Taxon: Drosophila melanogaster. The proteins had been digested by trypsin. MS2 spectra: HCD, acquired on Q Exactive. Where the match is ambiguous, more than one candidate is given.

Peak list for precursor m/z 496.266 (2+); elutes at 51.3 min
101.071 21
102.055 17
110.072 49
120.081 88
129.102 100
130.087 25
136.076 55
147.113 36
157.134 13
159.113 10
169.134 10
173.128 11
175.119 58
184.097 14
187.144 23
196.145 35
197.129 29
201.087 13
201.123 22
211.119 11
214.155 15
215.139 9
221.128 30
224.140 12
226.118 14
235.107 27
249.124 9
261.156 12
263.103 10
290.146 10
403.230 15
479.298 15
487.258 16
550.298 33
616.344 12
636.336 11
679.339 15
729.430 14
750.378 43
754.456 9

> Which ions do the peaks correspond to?
175.12 y1 +R, 290.15 y2 +D, 403.23 y3 +L, 550.30 y4 +F, 679.34 y5 +E, 750.38 y6 +A, 224.14 b2-H2O, 101.07 a1, 214.16 a2, 487.26 prec-H2O++, 102.06 E immonium, 120.08 F immonium

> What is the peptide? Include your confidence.
1. QLAEFLDR [confident]

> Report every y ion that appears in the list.
y1, y2, y3, y4, y5 and y6.

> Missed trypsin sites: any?
None present.

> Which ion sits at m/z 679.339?
The ion at m/z 679.339 is y5, corresponding to the last 5 residues (EFLDR), charge 1+.